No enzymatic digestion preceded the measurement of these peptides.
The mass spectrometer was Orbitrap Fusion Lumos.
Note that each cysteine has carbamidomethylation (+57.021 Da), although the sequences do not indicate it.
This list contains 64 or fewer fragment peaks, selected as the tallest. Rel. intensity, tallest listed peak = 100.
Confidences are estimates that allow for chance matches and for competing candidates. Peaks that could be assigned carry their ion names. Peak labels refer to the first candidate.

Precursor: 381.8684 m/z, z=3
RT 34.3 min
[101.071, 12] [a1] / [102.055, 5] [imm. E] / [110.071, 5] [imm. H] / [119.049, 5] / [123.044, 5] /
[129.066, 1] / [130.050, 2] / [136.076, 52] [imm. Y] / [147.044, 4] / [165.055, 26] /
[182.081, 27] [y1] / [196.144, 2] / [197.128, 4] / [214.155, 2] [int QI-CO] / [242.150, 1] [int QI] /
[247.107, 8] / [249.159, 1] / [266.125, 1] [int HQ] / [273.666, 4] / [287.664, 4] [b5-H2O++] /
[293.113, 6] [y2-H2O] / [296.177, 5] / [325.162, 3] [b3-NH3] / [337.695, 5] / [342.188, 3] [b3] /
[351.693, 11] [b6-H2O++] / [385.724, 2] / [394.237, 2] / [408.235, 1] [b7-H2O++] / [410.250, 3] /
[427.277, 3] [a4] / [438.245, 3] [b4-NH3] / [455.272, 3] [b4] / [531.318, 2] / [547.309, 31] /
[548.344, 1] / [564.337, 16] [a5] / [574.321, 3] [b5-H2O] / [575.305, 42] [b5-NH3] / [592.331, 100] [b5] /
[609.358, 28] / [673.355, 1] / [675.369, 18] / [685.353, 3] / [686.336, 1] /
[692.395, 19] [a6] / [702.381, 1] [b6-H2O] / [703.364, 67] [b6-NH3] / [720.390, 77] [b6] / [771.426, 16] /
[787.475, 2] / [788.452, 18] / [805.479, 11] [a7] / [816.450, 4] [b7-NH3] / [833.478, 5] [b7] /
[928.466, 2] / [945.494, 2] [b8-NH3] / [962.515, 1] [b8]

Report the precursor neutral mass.
The neutral mass is 1142.583 Da, from (m/z − 1.00728) × 3.

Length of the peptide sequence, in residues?
The peptide is 9 residues long.

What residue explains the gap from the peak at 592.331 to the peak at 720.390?
The two peaks differ by 128.059; this matches glutamine (Q), residue mass 128.059.

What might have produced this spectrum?
QGRIHQIEY [99%]

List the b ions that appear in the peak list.
b3, b4, b5, b6, b7 and b8.

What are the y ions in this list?
y1.